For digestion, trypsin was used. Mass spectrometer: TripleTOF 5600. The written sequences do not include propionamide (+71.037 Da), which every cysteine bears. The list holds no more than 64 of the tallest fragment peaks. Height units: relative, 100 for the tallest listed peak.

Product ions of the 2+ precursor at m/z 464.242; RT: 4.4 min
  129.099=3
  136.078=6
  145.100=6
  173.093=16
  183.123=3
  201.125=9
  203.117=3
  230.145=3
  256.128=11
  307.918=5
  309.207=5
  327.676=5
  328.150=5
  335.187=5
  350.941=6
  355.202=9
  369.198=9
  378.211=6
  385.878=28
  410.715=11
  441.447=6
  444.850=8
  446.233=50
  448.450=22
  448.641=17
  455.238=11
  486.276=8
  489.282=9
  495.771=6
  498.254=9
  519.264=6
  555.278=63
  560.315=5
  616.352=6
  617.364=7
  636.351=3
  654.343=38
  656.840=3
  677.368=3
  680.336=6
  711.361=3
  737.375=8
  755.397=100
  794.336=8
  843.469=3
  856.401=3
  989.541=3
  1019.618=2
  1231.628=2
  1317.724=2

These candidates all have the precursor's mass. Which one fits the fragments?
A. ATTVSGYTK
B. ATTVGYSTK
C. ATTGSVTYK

(B)
Matching b and y ions: 6 for A, 8 for B and 4 for C.

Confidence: very high
Annotation: {"136.08": "immonium Y", "145.10": "a2+", "173.09": "b2+", "201.13": "internal TV", "256.13": "b3-H2O+", "327.68": "y6++", "335.19": "y3+", "355.20": "b4-H2O+", "369.20": "y7-H2O++", "455.24": "p-H2O++", "498.25": "y4+", "555.28": "y5+", "654.34": "y6+", "680.34": "b7+", "737.38": "y7-H2O+", "755.40": "y7+"}